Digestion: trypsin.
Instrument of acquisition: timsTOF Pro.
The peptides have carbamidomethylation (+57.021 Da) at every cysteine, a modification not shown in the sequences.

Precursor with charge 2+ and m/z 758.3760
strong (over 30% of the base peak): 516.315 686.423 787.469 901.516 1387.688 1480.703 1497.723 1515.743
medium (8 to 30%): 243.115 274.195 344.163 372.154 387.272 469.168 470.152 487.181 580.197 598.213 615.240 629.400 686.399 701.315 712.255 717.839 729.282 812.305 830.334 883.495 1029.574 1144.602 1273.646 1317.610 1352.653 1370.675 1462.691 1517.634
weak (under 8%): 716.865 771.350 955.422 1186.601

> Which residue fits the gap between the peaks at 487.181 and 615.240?
Delta = 128.059; match: glutamine (Q) (residue mass 128.059).

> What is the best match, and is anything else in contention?
* GANEDQNTGIEIVR | 0.99

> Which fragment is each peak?
387.272 y3, 516.315 y4, 629.400 y5, 686.423 y6, 787.469 y7, 901.516 y8, 1029.574 y9, 1144.602 y10, 1273.646 y11, 1387.688 y12, 372.154 b4, 487.181 b5, 615.240 b6, 729.282 b7, 830.334 b8, 883.495 y8-H2O, 469.168 b5-H2O, 470.152 b5-NH3, 598.213 b6-NH3, 712.255 b7-NH3, 1515.743 parent

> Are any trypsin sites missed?
Zero missed sites.

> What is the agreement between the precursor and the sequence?
Error +3.3 ppm vs. calculated m/z 758.3735.

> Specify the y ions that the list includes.
y3, y4, y5, y6, y7, y8, y9, y10, y11 and y12.

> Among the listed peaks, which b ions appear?
b4, b5, b6, b7 and b8.